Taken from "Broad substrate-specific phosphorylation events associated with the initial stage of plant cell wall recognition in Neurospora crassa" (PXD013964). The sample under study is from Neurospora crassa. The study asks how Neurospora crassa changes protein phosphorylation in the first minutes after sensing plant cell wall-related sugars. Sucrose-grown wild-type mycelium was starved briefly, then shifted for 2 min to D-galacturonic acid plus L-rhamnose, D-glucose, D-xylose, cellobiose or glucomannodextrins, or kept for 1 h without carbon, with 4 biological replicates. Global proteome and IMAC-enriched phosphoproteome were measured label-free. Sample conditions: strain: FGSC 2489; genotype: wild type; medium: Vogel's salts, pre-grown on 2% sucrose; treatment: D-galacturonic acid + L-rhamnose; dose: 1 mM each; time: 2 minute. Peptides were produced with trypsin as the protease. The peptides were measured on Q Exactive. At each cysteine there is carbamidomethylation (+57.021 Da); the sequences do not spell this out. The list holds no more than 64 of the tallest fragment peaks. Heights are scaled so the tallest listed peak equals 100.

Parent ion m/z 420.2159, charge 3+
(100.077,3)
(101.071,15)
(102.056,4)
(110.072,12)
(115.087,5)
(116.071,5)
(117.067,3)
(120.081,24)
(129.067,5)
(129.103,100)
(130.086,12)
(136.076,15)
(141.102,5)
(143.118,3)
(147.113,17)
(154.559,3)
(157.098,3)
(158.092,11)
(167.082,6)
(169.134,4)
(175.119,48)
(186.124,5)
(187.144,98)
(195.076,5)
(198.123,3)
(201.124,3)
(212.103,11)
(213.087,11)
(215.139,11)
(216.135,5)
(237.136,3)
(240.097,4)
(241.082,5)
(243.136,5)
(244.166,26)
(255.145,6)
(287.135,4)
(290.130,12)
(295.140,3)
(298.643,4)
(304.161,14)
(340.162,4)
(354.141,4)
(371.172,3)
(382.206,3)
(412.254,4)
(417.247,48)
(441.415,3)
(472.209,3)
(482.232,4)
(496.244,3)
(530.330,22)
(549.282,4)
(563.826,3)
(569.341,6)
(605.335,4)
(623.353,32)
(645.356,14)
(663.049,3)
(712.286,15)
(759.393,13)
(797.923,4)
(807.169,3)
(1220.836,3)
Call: QEGGKNDLLER, 99%
Molecular formula: C51H87N17O20
Precursor error: -4.3 ppm
Bond coverage: 6 of 10
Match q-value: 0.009
Source protein: Adenylosuccinate lyase (ad-4, Q7SBI4)
Organism: Neurospora crassa
Precursor neutral mass: 1257.626 Da
Order not fixed by the main ion series: Q1-K5
Identified fragments:
- a1, 101.071
- imm(E), 102.056
- y1-NH3, 158.092
- y1, 175.119
- b2-H2O, 240.097
- b2-NH3, 241.082
- a3, 287.135
- b6-H2O^2, 298.643
- y2, 304.161
- b4-H2O, 354.141
- y3, 417.247
- b5-H2O, 482.232
- y4, 530.330
- y5, 645.356
- b7-NH3, 712.286
- y6, 759.393